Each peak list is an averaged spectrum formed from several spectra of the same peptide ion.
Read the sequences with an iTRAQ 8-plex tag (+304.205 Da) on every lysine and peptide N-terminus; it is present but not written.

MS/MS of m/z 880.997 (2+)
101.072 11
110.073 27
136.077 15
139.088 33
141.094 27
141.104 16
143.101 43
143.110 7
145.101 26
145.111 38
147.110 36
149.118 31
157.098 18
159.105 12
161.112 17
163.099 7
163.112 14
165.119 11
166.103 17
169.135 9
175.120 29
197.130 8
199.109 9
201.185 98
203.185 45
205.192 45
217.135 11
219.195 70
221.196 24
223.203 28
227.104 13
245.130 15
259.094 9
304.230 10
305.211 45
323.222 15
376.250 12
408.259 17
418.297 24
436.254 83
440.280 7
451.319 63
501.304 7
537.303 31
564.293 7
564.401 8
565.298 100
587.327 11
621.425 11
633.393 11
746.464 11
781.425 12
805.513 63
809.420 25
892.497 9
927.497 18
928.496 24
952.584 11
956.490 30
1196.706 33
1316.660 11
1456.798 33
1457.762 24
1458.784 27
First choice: MEPFFPSGLK
Probability correct: 0.99
PTMs: only the fixed ones
Elemental formula: C69[13C]14H129N17[15N]2O20S
Calculated monoisotopic mass: 1759.9792 Da
Protein match: Multidrug efflux pump subunit AcrB (acrB, P31224)
Position in protein: 313-322
Organism: Escherichia coli
Peaks accounted for:
| m/z | ion |
|---|---|
| 305.211 | whole tag |
| 408.259 | a1 |
| 436.254 | b1 |
| 451.319 | y1 |
| 537.303 | a2 |
| 564.401 | y2 |
| 565.298 | b2 |
| 621.425 | y3 |
| 781.425 | a4 |
| 805.513 | y5 |
| 809.420 | b4 |
| 928.496 | a5 |
| 952.584 | y6 |
| 956.490 | b5 |
| 1196.706 | y8 |

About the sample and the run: Sample from Escherichia coli. These are HCD spectra.